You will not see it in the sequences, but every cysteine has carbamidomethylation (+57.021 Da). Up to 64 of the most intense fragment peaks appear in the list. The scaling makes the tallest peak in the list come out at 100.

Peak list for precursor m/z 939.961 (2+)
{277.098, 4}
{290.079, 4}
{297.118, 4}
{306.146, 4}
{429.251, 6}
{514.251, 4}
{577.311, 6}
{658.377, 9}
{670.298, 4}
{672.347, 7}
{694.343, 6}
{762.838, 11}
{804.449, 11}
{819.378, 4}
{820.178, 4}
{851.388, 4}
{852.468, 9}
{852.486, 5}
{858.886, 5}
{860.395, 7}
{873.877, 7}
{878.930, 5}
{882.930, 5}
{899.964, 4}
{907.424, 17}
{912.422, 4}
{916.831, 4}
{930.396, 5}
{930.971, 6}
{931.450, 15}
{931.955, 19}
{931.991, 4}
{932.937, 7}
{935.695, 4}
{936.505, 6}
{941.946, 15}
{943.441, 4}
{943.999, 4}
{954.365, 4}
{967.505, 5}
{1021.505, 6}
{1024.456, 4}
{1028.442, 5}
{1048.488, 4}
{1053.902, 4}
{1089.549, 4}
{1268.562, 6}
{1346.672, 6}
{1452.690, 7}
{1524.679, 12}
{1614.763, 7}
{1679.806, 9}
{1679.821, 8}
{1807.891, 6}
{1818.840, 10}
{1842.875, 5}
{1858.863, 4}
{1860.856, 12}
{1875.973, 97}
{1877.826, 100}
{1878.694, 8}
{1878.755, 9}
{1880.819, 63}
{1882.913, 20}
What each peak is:
y5+	577.311
y7+	852.468
y8+	967.505
y11+	1346.672
y14+	1679.821
y15+	1807.891
b6+	670.298
b8+	912.422
b13-H2O+	1452.690
prec-H2O++	930.971
prec-NH3++	931.450
prec-NH3++ 13C	931.955
Interpretation: AQFGEHEIDFKAPYAR 90%
Theoretical neutral mass: 1877.9060 Da
Share of listed intensity explained: 14%
Organism: Chryseobacterium nematophagum

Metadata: The material is from Chryseobacterium nematophagum. Recorded for this sample: material: culture supernatant (secreted proteins); time: overnight culture; extract: TCA precipitation. The digest was prepared with trypsin. Acquisition was done on timsTOF HT.